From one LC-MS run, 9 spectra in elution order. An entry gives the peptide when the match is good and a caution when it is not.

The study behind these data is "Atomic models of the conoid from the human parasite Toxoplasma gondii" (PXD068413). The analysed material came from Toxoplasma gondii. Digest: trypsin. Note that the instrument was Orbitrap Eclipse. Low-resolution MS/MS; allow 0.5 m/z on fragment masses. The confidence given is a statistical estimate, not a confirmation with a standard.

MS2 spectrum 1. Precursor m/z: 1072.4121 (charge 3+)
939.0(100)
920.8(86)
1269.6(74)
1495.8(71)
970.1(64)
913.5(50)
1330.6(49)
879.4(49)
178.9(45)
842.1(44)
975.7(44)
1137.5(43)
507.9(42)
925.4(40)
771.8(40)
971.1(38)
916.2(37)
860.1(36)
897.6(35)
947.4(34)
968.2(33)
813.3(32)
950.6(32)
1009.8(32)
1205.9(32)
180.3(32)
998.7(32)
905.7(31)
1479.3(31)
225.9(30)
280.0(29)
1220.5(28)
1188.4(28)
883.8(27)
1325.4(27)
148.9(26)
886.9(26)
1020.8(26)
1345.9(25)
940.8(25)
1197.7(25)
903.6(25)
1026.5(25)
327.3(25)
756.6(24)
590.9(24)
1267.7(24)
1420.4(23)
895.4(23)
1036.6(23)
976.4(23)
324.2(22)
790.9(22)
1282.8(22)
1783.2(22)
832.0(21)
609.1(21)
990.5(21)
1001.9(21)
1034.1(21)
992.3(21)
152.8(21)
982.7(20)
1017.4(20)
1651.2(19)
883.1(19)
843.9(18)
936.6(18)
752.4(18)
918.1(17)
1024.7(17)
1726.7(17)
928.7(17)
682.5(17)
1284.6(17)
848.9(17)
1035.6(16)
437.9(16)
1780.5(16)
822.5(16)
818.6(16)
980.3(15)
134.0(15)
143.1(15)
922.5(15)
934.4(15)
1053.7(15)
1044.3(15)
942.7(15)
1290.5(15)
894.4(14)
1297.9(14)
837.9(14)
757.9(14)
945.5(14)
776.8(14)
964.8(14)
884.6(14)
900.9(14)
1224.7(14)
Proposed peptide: no confident match

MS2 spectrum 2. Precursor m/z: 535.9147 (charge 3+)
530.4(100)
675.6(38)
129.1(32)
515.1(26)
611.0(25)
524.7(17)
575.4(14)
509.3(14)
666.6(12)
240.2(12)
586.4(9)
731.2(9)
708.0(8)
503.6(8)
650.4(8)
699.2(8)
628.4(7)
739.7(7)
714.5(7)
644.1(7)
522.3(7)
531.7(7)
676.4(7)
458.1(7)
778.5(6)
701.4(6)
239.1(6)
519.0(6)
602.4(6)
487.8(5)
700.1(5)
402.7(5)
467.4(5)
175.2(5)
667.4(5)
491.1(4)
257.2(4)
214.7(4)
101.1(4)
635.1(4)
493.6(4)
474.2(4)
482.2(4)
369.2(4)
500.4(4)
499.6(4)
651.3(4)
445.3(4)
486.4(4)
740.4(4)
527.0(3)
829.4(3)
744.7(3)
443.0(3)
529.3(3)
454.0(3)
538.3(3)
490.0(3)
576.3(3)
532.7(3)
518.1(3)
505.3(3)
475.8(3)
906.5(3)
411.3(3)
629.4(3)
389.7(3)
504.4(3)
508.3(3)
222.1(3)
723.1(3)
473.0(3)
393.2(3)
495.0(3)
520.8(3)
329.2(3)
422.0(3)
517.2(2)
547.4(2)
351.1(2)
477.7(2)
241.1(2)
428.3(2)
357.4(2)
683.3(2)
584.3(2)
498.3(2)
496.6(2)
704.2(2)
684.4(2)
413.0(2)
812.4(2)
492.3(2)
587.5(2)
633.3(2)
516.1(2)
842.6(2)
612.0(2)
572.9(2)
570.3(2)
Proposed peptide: QKEASEESC(cam)EPRR
Estimated probability: 99%
Annotated peaks: 175.2 is y1, 428.3 is y3, 575.4 is y9(2+), 611.0 is y10(2+), 675.6 is y11(2+), 257.2 is b2, 129.1 is b2(2+), 240.2 is b2-17, 666.6 is y11-18(2+) or y11-17(2+)

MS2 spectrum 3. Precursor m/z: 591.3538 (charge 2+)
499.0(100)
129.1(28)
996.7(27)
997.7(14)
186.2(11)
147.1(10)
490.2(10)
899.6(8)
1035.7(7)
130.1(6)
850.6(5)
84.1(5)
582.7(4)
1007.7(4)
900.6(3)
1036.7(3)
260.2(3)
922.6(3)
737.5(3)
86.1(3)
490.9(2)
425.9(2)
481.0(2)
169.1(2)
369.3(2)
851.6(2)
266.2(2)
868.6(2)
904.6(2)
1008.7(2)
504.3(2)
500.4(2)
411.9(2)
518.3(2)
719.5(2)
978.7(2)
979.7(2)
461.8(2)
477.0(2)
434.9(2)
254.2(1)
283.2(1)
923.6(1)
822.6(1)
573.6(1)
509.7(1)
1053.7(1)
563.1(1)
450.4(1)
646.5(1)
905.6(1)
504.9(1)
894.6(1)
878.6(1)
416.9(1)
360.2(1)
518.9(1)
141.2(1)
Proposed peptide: GKPPRPTSTLK
Estimated probability: 90%
Annotated peaks: 147.1 is y1, 260.2 is y2, 899.6 is y8, 996.7 is y9, 499.0 is y9(2+), 186.2 is b2, 922.6 is b9, 1035.7 is b10, 129.1 is y1-18, 490.2 is y9-18(2+), 169.1 is b2-17, 266.2 is b3-17, 904.6 is b9-18, 1007.7 is a10, 582.7 is precursor-18(2+), 86.1 is Imm-L/I, 900.6 is y8 13C, 923.6 is b9 13C, 997.7 is y9 13C, 1036.7 is b10 13C

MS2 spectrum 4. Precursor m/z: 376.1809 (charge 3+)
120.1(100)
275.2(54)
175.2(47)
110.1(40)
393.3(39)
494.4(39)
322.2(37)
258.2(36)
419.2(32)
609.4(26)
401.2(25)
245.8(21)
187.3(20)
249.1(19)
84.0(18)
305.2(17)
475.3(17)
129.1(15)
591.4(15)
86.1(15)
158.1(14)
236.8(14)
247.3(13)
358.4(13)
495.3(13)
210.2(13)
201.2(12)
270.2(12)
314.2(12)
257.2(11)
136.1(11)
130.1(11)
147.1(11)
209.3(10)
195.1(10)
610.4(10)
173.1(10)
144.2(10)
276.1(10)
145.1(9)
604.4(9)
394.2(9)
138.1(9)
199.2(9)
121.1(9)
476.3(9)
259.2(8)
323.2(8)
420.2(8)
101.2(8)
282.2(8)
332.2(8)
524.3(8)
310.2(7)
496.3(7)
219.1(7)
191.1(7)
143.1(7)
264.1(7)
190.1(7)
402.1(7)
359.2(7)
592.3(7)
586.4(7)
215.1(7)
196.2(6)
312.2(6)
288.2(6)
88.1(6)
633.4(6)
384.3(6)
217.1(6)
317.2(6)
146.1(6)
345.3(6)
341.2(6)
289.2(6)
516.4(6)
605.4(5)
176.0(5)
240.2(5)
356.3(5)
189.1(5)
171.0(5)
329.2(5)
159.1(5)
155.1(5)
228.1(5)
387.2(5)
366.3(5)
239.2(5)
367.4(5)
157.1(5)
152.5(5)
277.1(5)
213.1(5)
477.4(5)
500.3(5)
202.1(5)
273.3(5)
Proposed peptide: unknown

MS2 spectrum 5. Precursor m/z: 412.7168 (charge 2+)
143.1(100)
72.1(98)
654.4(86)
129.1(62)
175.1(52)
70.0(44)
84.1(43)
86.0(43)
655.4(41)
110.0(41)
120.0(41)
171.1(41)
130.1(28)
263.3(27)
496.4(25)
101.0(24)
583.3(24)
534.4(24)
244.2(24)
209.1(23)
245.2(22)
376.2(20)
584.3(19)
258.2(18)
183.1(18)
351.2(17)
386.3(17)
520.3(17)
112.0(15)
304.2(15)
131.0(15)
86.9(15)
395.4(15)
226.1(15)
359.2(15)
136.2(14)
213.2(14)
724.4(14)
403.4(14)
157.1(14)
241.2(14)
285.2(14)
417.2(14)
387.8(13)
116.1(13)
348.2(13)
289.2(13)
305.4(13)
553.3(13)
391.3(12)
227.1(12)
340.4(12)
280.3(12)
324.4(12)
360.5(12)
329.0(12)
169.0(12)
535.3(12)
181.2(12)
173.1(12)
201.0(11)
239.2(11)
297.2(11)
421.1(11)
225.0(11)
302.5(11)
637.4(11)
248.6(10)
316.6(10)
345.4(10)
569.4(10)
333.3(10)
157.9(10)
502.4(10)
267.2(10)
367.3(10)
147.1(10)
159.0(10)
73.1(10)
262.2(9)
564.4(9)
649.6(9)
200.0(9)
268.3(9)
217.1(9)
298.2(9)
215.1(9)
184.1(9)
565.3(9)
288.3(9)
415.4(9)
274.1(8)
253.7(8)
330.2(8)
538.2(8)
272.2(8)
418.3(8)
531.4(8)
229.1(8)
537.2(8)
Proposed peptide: AVASSFSR
Estimated probability: 60%
Not ruled out: VAASFSSR - 5%; something else - 35%
The evidence is split between these peptides.
Annotated peaks (best match): 175.1 is y1, 262.2 is y2, 496.4 is y4, 583.3 is y5, 654.4 is y6, 171.1 is b2, 143.1 is a2, 72.1 is Imm-V, 120.0 is Imm-F, 655.4 is y6 13C

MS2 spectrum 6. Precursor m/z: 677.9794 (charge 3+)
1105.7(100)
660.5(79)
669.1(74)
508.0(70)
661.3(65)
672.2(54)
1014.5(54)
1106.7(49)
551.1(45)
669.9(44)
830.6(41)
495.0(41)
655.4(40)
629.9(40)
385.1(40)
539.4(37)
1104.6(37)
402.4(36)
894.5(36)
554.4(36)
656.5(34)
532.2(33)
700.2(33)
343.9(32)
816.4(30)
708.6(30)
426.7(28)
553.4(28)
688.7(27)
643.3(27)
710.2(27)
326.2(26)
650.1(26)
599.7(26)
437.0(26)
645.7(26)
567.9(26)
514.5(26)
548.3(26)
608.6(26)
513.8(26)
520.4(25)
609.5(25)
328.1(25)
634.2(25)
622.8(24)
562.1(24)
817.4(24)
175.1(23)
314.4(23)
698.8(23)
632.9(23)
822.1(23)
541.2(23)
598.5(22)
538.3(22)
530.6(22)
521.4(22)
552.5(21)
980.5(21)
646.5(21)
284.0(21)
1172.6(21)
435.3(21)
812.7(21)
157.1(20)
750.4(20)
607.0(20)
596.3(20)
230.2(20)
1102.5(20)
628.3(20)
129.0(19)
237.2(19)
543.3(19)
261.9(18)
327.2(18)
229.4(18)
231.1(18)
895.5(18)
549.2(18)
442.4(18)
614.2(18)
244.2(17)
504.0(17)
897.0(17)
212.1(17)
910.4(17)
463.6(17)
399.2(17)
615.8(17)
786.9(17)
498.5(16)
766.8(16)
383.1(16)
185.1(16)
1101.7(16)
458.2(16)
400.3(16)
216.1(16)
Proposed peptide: QTTAEESLASPSSDAGHSTR
Estimated probability: 90%
Annotated peaks: 628.3 is y6, 830.6 is y8, 1014.5 is y10, 508.0 is y10(2+), 1101.7 is y11, 1172.6 is y12, 816.4 is y16(2+), 230.2 is b2, 402.4 is b4, 660.5 is b6, 645.7 is b13(2+), 643.3 is y13(2+) or b6-17, 672.2 is precursor-18(3+)

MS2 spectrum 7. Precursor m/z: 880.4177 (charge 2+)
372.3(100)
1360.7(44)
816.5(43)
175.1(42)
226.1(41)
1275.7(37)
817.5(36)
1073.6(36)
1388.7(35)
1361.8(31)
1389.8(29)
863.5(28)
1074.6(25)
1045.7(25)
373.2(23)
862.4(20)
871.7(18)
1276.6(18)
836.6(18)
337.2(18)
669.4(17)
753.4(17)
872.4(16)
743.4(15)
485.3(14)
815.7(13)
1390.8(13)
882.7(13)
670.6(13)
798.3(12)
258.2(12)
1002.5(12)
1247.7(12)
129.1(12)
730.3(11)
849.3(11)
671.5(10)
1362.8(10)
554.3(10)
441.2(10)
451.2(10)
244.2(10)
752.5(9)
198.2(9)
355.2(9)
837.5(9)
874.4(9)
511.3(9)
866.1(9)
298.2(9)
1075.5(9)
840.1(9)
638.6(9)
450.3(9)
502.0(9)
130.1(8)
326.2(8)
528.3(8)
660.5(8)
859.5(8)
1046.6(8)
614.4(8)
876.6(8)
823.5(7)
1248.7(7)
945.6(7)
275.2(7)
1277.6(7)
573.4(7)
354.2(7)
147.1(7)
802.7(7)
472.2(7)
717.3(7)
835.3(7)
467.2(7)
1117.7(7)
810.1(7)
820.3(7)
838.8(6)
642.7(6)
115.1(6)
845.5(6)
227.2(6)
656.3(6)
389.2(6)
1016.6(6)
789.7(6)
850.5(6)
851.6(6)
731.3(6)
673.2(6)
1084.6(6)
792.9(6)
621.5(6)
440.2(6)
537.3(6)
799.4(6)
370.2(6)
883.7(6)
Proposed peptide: no reliable match

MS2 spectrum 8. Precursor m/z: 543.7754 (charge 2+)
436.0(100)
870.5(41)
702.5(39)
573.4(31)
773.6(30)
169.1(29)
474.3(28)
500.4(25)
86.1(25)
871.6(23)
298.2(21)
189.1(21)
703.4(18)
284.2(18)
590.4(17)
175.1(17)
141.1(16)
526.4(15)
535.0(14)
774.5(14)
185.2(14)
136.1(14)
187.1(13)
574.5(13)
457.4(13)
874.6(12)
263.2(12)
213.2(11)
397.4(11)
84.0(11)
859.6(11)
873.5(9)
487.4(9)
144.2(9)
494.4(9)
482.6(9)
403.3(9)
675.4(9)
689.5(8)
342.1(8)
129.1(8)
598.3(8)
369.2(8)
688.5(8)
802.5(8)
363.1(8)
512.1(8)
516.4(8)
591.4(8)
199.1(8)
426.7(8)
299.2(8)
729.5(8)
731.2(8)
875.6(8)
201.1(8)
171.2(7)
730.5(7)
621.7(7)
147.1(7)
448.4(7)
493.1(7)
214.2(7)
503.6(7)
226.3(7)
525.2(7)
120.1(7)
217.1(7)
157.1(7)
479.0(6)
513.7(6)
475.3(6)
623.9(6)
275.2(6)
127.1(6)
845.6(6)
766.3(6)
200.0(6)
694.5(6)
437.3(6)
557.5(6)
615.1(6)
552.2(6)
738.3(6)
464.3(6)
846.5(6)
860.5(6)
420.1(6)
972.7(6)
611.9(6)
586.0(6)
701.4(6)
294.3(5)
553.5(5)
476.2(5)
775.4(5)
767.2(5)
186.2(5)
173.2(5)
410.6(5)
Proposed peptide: DTPAEVAVER
Estimated probability: 95%
Annotated peaks: 175.1 is y1, 403.3 is y3, 474.3 is y4, 573.4 is y5, 702.5 is y6, 773.6 is y7, 870.5 is y8, 436.0 is y8(2+), 217.1 is b2, 199.1 is b2-18, 189.1 is a2, 535.0 is precursor-18(2+), 475.3 is y4 13C, 574.5 is y5 13C, 703.4 is y6 13C, 774.5 is y7 13C, 871.6 is y8 13C

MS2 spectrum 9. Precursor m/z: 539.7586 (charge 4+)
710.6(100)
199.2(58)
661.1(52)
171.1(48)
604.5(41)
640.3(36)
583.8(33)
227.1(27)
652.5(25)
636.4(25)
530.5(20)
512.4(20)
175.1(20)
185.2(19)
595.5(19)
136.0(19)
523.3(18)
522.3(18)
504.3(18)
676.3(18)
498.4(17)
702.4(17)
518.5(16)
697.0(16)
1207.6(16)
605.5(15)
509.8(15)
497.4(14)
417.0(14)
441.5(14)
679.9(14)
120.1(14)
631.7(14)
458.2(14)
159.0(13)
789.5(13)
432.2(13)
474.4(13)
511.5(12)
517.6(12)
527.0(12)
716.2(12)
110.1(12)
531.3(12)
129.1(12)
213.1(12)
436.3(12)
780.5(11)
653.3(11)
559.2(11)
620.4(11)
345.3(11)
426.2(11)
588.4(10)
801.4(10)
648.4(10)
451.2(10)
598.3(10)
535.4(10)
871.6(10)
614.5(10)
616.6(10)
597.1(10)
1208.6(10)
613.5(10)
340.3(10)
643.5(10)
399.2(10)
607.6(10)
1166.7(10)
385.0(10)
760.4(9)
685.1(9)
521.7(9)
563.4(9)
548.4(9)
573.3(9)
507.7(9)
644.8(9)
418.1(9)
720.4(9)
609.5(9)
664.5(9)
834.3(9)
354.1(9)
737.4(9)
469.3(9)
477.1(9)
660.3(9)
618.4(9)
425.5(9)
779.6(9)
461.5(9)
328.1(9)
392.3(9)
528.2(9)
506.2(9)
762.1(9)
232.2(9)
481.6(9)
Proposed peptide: unknown